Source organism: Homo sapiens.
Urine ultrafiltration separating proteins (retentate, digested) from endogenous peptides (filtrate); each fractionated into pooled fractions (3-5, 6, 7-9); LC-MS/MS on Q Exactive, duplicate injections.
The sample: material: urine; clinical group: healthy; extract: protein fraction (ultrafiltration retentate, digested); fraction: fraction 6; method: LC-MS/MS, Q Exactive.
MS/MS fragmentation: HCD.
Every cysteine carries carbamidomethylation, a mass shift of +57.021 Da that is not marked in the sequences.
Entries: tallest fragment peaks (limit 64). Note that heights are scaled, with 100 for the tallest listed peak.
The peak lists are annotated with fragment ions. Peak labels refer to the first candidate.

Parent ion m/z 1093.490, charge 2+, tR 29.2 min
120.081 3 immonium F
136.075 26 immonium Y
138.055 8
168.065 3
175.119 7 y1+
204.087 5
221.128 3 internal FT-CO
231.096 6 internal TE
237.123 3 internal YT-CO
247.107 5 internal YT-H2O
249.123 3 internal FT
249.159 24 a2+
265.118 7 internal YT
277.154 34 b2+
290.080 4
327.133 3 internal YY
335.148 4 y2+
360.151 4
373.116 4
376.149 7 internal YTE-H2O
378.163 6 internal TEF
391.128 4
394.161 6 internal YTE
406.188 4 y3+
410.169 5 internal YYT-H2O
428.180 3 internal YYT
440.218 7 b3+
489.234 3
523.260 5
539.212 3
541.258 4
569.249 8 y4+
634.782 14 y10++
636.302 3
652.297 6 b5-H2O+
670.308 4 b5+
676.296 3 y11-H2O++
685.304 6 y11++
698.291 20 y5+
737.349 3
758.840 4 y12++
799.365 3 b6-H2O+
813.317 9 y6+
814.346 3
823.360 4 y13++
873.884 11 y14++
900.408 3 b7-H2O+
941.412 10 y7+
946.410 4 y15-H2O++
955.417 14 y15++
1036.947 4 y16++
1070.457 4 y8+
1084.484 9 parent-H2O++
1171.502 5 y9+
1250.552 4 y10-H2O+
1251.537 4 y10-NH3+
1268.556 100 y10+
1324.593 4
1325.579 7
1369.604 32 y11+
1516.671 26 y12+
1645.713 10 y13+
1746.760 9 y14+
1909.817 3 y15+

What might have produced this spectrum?
LYYTEFTPTEKDEYACR (0.99)

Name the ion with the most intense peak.
The peak at m/z 1268.556 is y10+: the last 10 residues (PTEKDEYACR), charge 1+.

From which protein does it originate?
Beta-2-microglobulin (B2M, P61769), residues 85 to 101.